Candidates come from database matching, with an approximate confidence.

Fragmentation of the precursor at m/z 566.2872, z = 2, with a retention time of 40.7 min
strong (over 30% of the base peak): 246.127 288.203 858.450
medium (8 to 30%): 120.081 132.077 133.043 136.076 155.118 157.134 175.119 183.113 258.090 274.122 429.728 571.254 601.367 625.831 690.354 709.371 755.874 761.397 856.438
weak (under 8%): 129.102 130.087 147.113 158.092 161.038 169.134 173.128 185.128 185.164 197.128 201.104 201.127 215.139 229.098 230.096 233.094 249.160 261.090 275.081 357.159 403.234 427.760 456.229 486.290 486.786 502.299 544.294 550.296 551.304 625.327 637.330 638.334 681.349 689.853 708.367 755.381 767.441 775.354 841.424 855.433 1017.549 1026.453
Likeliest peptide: C[Carbamidomethyl]LPC[Carbamidomethyl]VVDIR
Probability: 99%
Calculated monoisotopic mass: 1130.5576 Da | Mass error: +2.0 ppm | Matched intensity: 60% | Bonds covered: 7 of 8 | Stretches of unproven order: C1-L2
Peaks accounted for: 175.119 = y1, 288.203 = y2, 403.234 = y3, 502.299 = y4, 601.367 = y5, 761.397 = y6, 858.450 = y7, 429.728 = y7^2, 274.122 = b2, 158.092 = y1-17, 841.424 = y7-17, 133.043 = a1, 246.127 = a2, 230.096 = internal PC[Carbamidomethyl]-28, 258.090 = internal PC[Carbamidomethyl], 357.159 = internal PC[Carbamidomethyl]V, 456.229 = internal PC[Carbamidomethyl]VV, 571.254 = internal PC[Carbamidomethyl]VVD
Probable co-eluting peptide: NC[Carbamidomethyl]FASVFER, 2+, precursor 565.26. Ions: 275.081 = b2, 550.296 = y4, 637.330 = y5, 708.367 = y6, 855.433 = y7

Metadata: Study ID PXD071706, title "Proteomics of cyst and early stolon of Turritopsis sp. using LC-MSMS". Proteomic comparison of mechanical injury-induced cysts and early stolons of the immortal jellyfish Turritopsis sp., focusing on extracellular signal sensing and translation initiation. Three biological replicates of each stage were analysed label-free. The sample: organism: Turritopsis sp; material: early stolon; treatment: mechanical injury. The sample was digested using trypsin. The instrument was LTQ Orbitrap, and the fragmentation method was HCD.